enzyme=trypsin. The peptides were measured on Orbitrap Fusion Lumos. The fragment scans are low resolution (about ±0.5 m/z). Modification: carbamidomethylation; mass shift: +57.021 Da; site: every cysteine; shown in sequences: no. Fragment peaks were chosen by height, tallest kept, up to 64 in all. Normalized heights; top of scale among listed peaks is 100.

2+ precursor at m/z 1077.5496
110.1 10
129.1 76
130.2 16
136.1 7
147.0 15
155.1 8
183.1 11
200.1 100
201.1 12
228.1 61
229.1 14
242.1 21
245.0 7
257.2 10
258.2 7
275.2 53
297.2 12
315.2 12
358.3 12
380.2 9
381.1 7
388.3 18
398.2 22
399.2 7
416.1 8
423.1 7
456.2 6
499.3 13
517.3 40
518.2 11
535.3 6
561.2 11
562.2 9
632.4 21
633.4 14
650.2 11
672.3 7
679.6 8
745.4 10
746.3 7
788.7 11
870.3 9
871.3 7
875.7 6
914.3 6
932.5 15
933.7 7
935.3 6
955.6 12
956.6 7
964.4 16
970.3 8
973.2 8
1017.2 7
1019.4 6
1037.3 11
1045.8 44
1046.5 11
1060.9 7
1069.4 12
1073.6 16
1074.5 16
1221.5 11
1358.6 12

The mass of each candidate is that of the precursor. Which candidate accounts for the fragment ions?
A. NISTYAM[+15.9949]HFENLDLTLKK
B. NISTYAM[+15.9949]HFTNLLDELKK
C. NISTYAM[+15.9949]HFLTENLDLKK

(B)
Matched b and y ions per candidate: 12 for A, 15 for B and 12 for C.

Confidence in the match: 99%
Assigned peaks:
ion	m/z
imm(H)	110.1
y1-H2O	129.1
imm(Y)	136.1
y1	147.0
a2	200.1
b2	228.1
y2-H2O	257.2
y2	275.2
b3-H2O	297.2
b3	315.2
y3	388.3
b4-H2O	398.2
b4	416.1
y4-H2O	499.3
y4	517.3
y4 13C	518.2
b5-H2O	561.2
y5	632.4
b6	650.2
y11²⁺	679.6
y6	745.4
y13²⁺	788.7
y16²⁺	964.4
y9	1073.6